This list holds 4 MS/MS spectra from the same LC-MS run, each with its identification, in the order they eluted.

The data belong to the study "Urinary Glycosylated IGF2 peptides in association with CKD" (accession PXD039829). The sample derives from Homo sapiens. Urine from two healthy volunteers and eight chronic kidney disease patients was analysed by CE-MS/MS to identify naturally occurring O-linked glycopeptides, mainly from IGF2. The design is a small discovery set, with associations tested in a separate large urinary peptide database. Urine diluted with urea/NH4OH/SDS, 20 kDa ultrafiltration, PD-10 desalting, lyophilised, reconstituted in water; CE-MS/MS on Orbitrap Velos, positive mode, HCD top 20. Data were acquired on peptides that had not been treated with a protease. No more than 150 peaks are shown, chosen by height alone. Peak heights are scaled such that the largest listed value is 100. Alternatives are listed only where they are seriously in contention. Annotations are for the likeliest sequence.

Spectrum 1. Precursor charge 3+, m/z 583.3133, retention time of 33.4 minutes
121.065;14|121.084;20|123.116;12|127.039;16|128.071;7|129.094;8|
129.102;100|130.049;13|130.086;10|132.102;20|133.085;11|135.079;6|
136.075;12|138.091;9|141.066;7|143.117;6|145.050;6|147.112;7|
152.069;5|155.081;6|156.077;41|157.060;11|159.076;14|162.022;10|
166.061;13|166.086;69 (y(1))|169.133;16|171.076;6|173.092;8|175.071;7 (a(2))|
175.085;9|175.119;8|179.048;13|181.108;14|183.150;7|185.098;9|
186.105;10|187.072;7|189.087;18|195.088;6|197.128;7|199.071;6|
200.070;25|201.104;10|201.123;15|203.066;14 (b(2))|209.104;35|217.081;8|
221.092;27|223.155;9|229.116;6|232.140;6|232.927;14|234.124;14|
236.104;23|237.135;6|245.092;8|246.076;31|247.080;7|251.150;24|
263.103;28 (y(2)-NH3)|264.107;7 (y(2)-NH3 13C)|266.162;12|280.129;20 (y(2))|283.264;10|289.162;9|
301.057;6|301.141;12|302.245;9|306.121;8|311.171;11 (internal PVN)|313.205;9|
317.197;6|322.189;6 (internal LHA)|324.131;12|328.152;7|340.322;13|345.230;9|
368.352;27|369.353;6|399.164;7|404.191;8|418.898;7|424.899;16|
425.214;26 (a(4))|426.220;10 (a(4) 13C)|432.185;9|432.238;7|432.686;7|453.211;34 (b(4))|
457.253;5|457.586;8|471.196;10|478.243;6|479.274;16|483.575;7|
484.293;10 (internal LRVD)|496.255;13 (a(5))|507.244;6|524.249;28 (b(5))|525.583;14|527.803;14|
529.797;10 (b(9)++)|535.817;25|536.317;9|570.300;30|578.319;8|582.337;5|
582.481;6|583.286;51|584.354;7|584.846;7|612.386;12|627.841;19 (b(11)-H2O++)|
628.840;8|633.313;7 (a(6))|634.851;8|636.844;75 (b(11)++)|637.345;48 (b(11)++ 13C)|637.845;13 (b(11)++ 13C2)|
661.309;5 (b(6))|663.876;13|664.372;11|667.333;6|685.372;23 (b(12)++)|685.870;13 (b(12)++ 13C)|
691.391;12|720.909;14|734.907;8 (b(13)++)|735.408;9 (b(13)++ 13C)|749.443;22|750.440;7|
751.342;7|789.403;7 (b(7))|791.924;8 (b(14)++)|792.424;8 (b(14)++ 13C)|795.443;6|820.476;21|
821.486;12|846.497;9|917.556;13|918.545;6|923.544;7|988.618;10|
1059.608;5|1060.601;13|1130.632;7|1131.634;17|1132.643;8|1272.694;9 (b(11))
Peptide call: SDLHAHKLRVDPVNF
Estimated probability: 99%
Modifications: none
Monoisotopic mass: 1746.9166 Da
Mass error: +0.9 ppm
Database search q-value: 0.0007
Neutral mass: 1746.918 Da

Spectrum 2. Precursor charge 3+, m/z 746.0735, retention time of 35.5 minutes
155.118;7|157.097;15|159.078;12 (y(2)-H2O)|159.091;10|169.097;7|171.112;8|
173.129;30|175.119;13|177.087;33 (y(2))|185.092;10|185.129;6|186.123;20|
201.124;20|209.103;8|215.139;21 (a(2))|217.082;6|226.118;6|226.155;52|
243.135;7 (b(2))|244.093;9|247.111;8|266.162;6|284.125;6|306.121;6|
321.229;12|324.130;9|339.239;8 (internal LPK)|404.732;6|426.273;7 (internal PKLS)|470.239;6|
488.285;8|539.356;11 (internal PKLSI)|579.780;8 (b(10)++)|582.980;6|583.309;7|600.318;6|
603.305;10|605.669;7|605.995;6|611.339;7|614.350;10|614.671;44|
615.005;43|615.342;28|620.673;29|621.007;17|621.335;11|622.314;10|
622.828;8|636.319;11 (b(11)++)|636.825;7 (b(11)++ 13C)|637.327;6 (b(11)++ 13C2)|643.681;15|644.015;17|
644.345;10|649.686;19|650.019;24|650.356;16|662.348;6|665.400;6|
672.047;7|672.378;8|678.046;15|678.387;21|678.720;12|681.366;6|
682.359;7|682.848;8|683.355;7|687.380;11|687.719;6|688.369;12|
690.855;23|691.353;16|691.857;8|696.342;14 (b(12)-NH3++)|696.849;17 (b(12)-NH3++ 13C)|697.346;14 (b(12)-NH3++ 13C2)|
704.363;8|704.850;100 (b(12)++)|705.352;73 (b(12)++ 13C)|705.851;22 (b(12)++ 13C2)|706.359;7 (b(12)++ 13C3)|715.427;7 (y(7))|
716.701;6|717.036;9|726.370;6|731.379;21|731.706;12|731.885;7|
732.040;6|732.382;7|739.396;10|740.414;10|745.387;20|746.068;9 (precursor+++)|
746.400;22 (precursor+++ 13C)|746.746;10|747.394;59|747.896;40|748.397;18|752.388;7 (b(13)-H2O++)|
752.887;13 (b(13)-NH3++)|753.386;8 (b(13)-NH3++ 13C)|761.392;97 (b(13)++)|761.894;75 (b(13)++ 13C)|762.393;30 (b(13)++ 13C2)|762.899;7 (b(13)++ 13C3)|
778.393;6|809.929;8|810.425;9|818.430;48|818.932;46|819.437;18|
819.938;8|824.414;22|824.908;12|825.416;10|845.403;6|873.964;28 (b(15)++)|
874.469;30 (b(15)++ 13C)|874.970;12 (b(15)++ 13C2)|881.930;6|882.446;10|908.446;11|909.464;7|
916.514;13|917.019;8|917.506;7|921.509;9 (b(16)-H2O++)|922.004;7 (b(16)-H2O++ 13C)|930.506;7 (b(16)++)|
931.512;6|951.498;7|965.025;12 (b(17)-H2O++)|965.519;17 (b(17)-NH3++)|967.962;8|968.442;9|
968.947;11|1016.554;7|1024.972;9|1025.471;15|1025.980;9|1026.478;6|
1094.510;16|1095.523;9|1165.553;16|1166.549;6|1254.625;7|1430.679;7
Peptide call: LENEDRRSASLHLPKLSITG
Estimated probability: 90%
Modifications: none
Monoisotopic mass: 2235.1971 Da
Mass error: +0.7 ppm
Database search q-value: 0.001
Neutral mass: 2235.199 Da

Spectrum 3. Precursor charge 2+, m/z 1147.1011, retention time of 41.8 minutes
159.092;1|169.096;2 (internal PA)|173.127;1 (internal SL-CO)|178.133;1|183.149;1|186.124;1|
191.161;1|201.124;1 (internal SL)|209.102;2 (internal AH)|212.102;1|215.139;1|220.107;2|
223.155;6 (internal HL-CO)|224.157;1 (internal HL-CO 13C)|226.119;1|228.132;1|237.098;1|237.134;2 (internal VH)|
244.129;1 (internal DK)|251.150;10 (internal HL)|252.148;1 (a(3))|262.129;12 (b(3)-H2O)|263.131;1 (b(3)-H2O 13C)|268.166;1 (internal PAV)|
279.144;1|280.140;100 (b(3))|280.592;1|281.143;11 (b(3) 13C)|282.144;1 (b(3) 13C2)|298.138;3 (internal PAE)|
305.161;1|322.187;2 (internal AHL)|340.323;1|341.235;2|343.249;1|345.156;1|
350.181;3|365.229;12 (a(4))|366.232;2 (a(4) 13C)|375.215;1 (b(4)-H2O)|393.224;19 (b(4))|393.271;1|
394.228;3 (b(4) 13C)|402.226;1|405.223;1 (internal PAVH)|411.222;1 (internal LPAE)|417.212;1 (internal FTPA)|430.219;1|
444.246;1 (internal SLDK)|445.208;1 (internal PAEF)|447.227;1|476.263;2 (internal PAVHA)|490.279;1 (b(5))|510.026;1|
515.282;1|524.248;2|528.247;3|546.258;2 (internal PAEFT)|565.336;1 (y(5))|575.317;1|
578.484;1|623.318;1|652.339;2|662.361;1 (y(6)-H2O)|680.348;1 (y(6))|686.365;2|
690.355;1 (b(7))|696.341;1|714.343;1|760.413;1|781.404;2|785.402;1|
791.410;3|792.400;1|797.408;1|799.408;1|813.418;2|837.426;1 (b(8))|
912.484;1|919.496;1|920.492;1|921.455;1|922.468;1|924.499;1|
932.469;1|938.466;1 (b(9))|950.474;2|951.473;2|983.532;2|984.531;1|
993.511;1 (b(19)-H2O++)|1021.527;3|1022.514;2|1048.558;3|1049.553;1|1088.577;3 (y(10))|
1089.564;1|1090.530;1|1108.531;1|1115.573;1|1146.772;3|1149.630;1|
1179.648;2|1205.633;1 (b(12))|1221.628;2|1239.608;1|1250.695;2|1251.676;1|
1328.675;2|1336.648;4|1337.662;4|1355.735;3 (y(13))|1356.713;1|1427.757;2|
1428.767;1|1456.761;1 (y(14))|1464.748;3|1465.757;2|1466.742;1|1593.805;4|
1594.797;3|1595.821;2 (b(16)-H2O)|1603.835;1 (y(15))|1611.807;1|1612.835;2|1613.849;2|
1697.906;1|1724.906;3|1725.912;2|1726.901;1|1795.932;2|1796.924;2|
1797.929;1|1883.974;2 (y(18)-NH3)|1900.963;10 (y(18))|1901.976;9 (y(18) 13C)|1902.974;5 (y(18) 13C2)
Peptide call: AAHLPAEFTPAVHASLDKFLAS
Estimated probability: 90%
Modifications: none
Monoisotopic mass: 2292.1903 Da
Mass error: -1.1 ppm
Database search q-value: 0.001
Neutral mass: 2292.188 Da

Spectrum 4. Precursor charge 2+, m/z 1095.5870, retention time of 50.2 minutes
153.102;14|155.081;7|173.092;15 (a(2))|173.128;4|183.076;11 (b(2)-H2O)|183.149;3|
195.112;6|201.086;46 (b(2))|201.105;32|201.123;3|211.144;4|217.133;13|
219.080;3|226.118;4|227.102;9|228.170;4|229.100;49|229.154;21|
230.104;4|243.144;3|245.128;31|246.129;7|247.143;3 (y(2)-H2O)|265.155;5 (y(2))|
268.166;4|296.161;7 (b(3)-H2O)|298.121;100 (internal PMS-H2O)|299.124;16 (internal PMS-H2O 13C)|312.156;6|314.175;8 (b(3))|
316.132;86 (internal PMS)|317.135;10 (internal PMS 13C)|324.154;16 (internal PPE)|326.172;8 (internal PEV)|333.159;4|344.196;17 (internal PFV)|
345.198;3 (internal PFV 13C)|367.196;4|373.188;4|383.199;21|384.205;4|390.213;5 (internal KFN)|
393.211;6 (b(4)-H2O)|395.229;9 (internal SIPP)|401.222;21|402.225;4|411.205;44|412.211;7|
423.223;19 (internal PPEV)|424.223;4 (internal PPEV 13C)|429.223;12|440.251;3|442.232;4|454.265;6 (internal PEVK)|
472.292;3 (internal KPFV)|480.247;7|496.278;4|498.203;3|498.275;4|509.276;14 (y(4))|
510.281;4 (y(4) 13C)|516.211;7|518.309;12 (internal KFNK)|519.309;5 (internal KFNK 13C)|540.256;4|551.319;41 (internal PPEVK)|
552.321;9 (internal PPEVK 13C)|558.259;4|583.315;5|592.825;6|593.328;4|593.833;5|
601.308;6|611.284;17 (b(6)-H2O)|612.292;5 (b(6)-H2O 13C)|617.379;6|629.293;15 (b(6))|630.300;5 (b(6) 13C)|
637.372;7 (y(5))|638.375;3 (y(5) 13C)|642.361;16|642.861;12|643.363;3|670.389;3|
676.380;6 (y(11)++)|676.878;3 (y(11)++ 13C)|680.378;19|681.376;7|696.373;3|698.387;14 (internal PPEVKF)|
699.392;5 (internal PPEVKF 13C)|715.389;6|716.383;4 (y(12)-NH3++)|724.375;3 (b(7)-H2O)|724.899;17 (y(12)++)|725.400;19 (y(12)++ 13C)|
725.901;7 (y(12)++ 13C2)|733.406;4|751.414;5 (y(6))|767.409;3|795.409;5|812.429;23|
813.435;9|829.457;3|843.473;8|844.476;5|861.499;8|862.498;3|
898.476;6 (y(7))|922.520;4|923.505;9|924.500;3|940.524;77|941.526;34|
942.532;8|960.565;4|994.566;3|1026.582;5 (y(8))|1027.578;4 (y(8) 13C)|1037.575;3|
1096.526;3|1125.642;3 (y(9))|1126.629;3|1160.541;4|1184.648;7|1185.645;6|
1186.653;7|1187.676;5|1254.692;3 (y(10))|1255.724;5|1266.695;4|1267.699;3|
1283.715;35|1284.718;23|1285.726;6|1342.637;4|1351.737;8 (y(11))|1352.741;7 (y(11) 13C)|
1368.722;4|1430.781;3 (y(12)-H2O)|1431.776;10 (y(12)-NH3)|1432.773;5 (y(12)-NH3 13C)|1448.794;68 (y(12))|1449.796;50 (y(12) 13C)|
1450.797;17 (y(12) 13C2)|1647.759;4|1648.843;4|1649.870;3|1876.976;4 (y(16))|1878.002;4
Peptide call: EAIPMSIPPEVKFNKPFVF
Estimated probability: 99%
Modifications: none
Monoisotopic mass: 2189.1595 Da
Mass error: -0.0 ppm
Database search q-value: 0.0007
Neutral mass: 2189.159 Da